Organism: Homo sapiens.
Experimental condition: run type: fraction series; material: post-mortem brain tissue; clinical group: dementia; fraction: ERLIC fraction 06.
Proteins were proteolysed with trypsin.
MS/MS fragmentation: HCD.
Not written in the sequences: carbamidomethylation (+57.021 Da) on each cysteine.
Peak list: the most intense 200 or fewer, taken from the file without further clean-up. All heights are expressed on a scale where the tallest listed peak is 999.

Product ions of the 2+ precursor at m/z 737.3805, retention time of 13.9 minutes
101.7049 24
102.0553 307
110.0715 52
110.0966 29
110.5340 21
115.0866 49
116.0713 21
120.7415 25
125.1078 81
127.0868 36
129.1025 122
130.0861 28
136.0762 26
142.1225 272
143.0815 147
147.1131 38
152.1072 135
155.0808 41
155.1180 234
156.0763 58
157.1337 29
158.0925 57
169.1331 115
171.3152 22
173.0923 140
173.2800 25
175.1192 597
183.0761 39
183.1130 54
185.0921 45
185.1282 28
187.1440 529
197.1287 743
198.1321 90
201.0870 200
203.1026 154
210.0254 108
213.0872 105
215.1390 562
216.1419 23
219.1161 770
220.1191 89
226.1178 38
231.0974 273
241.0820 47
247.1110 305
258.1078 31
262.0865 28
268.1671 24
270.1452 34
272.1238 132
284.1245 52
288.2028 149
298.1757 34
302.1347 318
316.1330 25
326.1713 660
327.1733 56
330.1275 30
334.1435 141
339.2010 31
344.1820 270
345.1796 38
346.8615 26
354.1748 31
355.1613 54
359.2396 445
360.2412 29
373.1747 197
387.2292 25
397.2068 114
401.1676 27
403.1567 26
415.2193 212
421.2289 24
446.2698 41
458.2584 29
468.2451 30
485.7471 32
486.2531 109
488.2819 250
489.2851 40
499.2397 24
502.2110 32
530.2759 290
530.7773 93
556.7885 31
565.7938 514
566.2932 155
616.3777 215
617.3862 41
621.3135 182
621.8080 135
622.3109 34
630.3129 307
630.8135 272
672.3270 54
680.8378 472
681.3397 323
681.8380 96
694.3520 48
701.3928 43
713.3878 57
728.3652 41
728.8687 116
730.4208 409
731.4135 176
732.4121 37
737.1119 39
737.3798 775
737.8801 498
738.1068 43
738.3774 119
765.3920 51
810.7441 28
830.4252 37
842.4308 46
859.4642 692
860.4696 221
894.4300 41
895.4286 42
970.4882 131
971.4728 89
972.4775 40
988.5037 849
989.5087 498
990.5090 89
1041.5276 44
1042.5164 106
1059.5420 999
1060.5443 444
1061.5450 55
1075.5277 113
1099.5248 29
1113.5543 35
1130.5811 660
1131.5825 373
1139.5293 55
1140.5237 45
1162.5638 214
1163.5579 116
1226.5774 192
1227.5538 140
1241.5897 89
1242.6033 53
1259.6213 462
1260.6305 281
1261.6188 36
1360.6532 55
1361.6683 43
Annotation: 175.1192: y1, 288.2028: y2, 359.2396: y3, 488.2819: y4, 616.3777: y5, 730.4208: y6, 859.4642: y7, 988.5037: y8, 1059.5420: y9, 530.2759: y9++, 1130.5811: y10, 565.7938: y10++, 1259.6213: y11, 630.3129: y11++, 680.8378: y12++, 215.1390: b2, 344.1820: b3, 415.2193: b4, 486.2531: b5, 158.0925: y1-NH3, 713.3878: y6-NH3, 842.4308: y7-NH3, 421.2289: y7-H2O++, 970.4882: y8-H2O, 971.4728: y8-NH3, 485.7471: y8-H2O++, 1041.5276: y9-H2O, 1042.5164: y9-NH3, 1113.5543: y10-NH3, 556.7885: y10-H2O++, 621.3135: y11-H2O++, 672.3270: y12-NH3++, 197.1287: b2-H2O, 326.1713: b3-H2O, 397.2068: b4-H2O, 468.2451: b5-H2O, 187.1440: a2, 458.2584: a5, 728.8687: parent-NH3++, 737.3798: parent++, 115.0866: int AA-CO, 143.0815: int AA, 157.1337: int AI-CO, 173.0923: int EA-CO, 183.0761: int EA-H2O, 185.1282: int AI, 201.0870: int EA, 203.1026: int TE-CO, 213.0872: int TE-H2O, 231.0974: int TE, 272.1238: int EAA, 284.1245: int TEA-H2O, 302.1347: int TEA, 330.1275: int AEQ[Deamidated], 373.1747: int TEAA, 401.1676: int EAAE, 102.0553: immonium E, 198.1321: b2-H2O iso1, 216.1419: b2 iso1, 327.1733: b3-H2O iso1, 360.2412: y3 iso1, 489.2851: y4 iso1, 530.7773: y9++ iso1, 566.2932: y10++ iso1, 617.3862: y5 iso1, 630.8135: y11++ iso1, 681.3397: y12++ iso1, 681.8380: y12++ iso2, 737.8801: parent++ iso1, 738.3774: parent++ iso2, 860.4696: y7 iso1, 972.4775: y8-NH3 iso1, 989.5087: y8 iso1, 990.5090: y8 iso2, 1060.5443: y9 iso1, 1061.5450: y9 iso2, 1131.5825: y10 iso1, 1260.6305: y11 iso1
Best hit: LTEAAEQ[Deamidated]NKEAIR
Chance of being right: 85%
Lower-ranked matches: LTEAAEQN[Deamidated]KEAIR, probability 10%
The site of the modification is ambiguous.
Mods: deamidation on Q7
Precursor mass error: -0.4 ppm
Backbone bonds with an ion: 12 of 12
Protein: Neurofilament medium polypeptide (NEFM, P07197)
Protein positions: 299-311
Taxon: Homo sapiens
Measured neutral mass: 1472.746 Da